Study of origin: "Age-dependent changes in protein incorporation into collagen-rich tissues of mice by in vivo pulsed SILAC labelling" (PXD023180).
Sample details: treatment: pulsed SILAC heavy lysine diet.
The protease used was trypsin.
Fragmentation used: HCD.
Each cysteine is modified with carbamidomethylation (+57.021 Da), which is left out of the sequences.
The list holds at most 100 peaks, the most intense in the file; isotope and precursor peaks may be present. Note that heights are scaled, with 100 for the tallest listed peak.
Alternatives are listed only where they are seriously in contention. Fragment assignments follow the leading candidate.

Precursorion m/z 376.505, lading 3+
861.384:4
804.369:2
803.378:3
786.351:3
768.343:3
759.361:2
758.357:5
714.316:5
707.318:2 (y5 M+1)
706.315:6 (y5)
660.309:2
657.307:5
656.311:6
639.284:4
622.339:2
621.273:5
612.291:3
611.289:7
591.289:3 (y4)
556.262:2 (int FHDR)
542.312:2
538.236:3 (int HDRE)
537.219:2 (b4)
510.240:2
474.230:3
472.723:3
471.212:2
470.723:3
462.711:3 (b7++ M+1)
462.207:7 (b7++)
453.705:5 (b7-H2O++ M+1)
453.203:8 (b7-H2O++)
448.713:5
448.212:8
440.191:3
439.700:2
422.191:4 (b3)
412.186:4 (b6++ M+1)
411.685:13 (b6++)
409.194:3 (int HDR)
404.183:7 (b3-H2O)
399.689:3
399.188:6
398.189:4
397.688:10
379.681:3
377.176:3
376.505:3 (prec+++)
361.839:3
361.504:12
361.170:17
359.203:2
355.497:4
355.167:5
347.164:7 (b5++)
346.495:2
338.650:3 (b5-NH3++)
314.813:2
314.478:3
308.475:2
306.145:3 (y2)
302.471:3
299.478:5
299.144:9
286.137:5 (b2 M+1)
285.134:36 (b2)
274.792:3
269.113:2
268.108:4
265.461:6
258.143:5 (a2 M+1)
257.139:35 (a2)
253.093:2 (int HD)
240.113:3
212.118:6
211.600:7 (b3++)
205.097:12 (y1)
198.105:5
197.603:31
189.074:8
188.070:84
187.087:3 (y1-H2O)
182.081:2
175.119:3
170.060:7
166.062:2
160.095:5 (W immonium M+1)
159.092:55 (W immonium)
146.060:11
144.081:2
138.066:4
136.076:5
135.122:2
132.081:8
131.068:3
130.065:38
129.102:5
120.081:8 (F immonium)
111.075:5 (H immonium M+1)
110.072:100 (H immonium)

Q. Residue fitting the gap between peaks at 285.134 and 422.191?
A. That is a gap of 137.057, so it matches histidine (H) (residue mass 137.059).

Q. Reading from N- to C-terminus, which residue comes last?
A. Tryptophan (W).

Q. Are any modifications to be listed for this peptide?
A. Nope.

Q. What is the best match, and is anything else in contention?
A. {"HFHDRETW": "very strong"}

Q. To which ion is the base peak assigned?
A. m/z 110.072 is H immonium: the immonium ion of histidine.

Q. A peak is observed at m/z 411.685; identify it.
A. At m/z 411.685 the ion is b6++, which denotes the first 6 residues (HFHDRE), charge 2+.

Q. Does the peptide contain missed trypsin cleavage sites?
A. 1, namely after R5.

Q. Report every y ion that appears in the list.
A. y1, y2, y4 and y5.